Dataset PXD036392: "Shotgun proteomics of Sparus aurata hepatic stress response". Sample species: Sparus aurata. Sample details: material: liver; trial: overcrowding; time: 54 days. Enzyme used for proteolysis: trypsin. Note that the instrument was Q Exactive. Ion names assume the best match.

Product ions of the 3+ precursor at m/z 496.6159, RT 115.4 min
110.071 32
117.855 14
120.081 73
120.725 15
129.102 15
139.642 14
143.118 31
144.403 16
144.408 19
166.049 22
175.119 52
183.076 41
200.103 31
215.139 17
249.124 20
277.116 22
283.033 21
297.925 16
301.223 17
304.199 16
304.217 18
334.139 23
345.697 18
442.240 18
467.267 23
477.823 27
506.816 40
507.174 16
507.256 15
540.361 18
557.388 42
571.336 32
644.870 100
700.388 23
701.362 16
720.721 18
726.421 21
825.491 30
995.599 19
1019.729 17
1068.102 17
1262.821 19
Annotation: 175.119 (y1 +R), 557.388 (y4 +LIR), 506.816 (y9 2+), 571.336 (y10 2+ +E), 644.870 (y11 2+ +F), 200.103 (b2 +AQ), 540.361 (y4-NH3), 726.421 (y6-NH3), 825.491 (y7-NH3), 995.599 (y9-NH3), 700.388 (y12-NH3 2+), 183.076 (b2-NH3), 249.124 (internal FE-CO), 277.116 (internal FE), 334.139 (internal FEG), 120.081 (F immonium)
Likeliest peptide: AQFEGIVADLIRR
Assignment confidence: 0.90
PTMs: none
Elemental formula: C66H110N20O19
Calculated monoisotopic mass: 1486.8256 Da
Error: +0.2 ppm
Share of listed intensity explained: 55%
Bonds covered: 5 of 12
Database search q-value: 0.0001
Measured neutral mass: 1486.826 Da
Order not shown by the fragments: A1-Q2, G5-D9, L10-R12